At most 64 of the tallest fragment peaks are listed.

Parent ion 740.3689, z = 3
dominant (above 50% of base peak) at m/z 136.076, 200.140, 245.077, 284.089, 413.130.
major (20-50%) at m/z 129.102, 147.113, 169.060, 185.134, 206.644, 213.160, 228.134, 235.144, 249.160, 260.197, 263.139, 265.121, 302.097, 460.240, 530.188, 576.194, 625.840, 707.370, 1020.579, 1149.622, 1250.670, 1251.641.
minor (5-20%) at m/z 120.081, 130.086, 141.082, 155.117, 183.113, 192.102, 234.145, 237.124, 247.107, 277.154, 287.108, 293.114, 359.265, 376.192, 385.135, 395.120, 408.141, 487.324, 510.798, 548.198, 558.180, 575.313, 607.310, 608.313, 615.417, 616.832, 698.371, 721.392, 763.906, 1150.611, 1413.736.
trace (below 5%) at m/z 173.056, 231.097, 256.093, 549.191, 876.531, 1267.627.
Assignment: EGDEYVIYTEGSNFKQVLK [99%]
Elemental formula: C100H151N23O34
Calculated mass: 2218.0794 Da
Intensity explained: 71%
Bond coverage: 12 of 18
Protein: DNA-directed RNA polymerase subunit Rpo1C (rpo1C, Q8U0M5)
Protein positions: 239-257
Organism: Pyrococcus furiosus
Observed mass: 2218.085 Da
Residues the ladder does not order: E1-D3, E4-V6, G11-S12, N13-F14
Matched peaks: 120.081 -> immonium F; 129.102 -> y_1-H2O; 130.086 -> y_1-NH3; 136.076 -> immonium Y; 147.113 -> y_1; 169.060 -> b_2-H2O; 173.056 -> internal GD; 200.140 -> internal QV-CO; 213.160 -> internal VI; 228.134 -> internal QV; 231.097 -> internal TE; 235.144 -> internal YV-CO; 245.077 -> internal DE; 249.160 -> internal IY-CO; 260.197 -> y_2; 263.139 -> internal YV; 277.154 -> internal IY; 284.089 -> b_3-H2O; 293.114 -> internal EY; 302.097 -> b_3; 359.265 -> y_3; 408.141 -> internal DEY; 413.130 -> b_4-H2O; 487.324 -> y_4; 510.798 -> y_9^2; 575.313 -> y_10^2; 576.194 -> b_5-H2O; 615.417 -> y_5; 616.832 -> y_11-H2O^2; 625.840 -> y_11^2; 698.371 -> y_12-H2O^2; 707.370 -> y_12^2; 763.906 -> y_13^2; 876.531 -> y_7; 1020.579 -> y_9; 1149.622 -> y_10; 1250.670 -> y_11; 1413.736 -> y_12

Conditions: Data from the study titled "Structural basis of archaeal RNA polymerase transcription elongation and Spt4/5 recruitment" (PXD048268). The sample analysed here came from Pyrococcus furiosus. His-tag pulldown on MagneHis beads from lysed cells, acetone precipitation, SDS-PAGE with 23 gel slices, in-gel trypsin digestion, C18 nanoLC, Q Exactive HF DDA Top30; Mascot-merged results per lane. Conditions of this sample: material: His-tag affinity eluate from cell lysate; genotype: His-tagged rpoD (RNA polymerase subunit D); treatment: pulldown bait: His-tagged RNA polymerase; time: 12 hours growth; medium: half-strength SME with yeast extract, peptone, pyruvate; setting: 95 °C, anaerobic. Protease: trypsin. Measurements were performed with Q Exactive HF as the instrument.